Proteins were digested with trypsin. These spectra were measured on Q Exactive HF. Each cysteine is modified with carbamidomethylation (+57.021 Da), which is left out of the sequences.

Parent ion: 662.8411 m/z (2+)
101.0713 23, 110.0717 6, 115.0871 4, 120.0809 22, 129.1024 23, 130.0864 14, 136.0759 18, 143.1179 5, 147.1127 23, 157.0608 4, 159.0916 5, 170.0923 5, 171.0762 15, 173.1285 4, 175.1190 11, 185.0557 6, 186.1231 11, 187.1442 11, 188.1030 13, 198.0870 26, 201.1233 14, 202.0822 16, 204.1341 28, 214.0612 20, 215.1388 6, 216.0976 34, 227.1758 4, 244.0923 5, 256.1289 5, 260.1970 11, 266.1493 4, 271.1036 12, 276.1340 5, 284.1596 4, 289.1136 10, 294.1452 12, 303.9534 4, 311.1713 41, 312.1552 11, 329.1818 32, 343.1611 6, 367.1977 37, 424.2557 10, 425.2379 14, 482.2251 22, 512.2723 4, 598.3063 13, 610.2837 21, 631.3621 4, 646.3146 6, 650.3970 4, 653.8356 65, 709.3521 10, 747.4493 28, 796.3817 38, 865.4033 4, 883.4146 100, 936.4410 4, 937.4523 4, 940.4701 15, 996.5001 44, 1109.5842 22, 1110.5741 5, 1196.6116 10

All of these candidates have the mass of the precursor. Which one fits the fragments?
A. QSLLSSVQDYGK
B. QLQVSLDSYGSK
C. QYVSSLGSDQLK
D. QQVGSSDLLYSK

QSLLSSVQDYGK, candidate A.

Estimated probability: 99%
Matched peaks: a1 101.0713 | y1-18 129.1024 | y1-17 130.0864 | Y immonium 136.0759 | y1 147.1127 | internal-SL-28 173.1285 | y2-18 186.1231 | a2 188.1030 | b2-18 198.0870 | internal-SL 201.1233 | y2 204.1341 | b2 216.0976 | internal-LL 227.1758 | internal-QD 244.0923 | b3-18 311.1713 | b3-17 312.1552 | b3 329.1818 | internal-VQD 343.1611 | y3 367.1977 | b4-18 424.2557 | b4-17 425.2379 | y4 482.2251 | b5-17 512.2723 | y5 610.2837 | precursor-18(2+) 653.8356 | y6 709.3521 | y7 796.3817 | y8-18 865.4033 | y8 883.4146 | b9-18 940.4701 | y9 996.5001 | y10 1109.5842 | y11 1196.6116